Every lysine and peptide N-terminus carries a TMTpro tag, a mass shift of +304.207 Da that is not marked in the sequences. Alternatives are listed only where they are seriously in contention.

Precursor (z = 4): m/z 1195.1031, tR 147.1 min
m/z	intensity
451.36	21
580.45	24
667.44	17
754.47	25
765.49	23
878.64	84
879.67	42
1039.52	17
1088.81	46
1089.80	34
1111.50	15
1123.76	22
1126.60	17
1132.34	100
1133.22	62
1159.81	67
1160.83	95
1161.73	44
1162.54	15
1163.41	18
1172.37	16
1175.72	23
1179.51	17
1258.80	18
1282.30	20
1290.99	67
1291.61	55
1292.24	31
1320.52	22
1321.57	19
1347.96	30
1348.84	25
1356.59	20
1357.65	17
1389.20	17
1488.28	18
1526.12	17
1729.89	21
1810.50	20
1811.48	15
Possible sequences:
* ALLYLPIAPEVEDPEENPYGPPPDAVQTSLMDEGASSEK (prob. 90%)
Modified residues: only the fixed ones
Formula: C200[13C]14H332N44[15N]4O72S
Calculated monoisotopic mass: 4776.3865 Da
Mass error: -0.7 ppm
Matched intensity: 54%
Cleavages seen: 13 of 38
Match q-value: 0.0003
Source protein: Retinoblastoma-binding protein 5 (RBBP5, Q15291)
Protein's organism: Homo sapiens
Residues the ladder does not order: A1-Y4, P6-I7, P9-E16, P18-Y19, P21-M31, D32-A35
Fragment assignments: y1 451.36, y2 580.45, y3 667.44, y4 754.47, y8 1126.60, y19++ 1132.34, y20++ 1160.83, y22++ 1290.99, y23++ 1347.96, b4 765.49, b5 878.64, b7 1088.81, b8 1159.81, b5 13C 879.67, b7 13C 1089.80

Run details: This sample is of Homo sapiens origin. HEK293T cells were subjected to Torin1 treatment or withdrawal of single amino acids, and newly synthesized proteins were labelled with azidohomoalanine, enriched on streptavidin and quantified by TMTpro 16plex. Sample conditions: strain: HEK293T; material: cultured cells; extract: AHA-labelled newly synthesized proteins, streptavidin enrichment. Cleavage enzyme: trypsin. Instrument: Orbitrap Fusion Lumos, CID. Fragment tolerance: 0.5 m/z.